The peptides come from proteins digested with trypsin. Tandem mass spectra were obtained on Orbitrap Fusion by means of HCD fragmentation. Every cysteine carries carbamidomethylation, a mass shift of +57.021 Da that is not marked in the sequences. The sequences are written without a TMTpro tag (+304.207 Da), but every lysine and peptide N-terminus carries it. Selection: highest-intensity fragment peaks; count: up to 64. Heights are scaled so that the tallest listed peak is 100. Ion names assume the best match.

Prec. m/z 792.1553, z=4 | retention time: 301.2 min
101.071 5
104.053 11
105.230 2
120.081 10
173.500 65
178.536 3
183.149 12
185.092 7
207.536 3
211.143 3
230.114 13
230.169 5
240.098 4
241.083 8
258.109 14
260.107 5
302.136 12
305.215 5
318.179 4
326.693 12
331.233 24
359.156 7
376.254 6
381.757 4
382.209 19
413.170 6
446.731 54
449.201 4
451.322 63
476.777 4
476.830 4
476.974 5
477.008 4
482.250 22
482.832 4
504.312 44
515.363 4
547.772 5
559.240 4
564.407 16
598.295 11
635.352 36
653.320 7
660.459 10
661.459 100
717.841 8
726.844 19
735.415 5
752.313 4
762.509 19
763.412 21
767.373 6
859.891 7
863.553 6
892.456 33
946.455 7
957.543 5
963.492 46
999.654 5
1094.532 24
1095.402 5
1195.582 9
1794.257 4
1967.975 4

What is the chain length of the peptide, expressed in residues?
Residues: 23.

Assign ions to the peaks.
101.071 Imm-Q
104.053 Imm-M
120.081 Imm-F
183.149 int PI-CO
211.143 int PI
230.114 int TQ
240.098 int QE-H2O
258.109 int QE
260.107 int QM
302.136 int VSD
305.215 tag ion
331.233 y3++
359.156 int TQE
376.254 b1+
381.757 y4++
449.201 int SDVF
451.322 y1+
504.312 b2+
564.407 y2+
635.352 b3+
661.459 y3+
735.415 a4+
762.509 y4+
763.412 b4+
863.553 y5+
892.456 b5+
963.492 b6+
1094.532 b7+
1195.582 b8+

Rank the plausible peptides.
AQMQEAMTQEVSDVFSDTTTPIK - 0.99